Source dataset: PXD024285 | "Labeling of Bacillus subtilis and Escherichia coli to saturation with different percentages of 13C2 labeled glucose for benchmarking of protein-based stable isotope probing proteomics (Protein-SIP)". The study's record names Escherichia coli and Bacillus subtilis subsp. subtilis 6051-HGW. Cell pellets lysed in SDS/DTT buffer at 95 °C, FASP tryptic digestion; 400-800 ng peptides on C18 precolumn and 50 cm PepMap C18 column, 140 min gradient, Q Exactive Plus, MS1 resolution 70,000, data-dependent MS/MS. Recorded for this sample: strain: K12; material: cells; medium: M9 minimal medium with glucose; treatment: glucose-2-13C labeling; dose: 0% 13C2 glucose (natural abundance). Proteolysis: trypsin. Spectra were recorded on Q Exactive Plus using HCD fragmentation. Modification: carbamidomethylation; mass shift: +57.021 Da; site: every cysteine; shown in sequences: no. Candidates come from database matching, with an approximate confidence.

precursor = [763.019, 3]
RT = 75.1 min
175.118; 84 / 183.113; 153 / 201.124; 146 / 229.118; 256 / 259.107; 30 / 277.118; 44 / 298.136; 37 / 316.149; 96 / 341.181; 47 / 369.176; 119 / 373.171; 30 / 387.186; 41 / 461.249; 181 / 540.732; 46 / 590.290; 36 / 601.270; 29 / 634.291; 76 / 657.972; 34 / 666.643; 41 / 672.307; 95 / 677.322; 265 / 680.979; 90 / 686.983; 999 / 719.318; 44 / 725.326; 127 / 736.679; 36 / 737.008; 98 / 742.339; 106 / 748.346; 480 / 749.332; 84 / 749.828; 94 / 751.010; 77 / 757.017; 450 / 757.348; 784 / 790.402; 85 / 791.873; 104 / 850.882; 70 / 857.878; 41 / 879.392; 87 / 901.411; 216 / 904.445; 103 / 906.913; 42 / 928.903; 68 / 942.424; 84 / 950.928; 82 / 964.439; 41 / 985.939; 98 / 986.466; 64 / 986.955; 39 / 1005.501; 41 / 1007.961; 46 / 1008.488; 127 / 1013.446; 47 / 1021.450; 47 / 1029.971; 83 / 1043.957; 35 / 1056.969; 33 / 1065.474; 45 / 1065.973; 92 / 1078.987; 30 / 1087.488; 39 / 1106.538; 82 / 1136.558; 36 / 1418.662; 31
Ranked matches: no reliable match
Observed mass: 2286.035 Da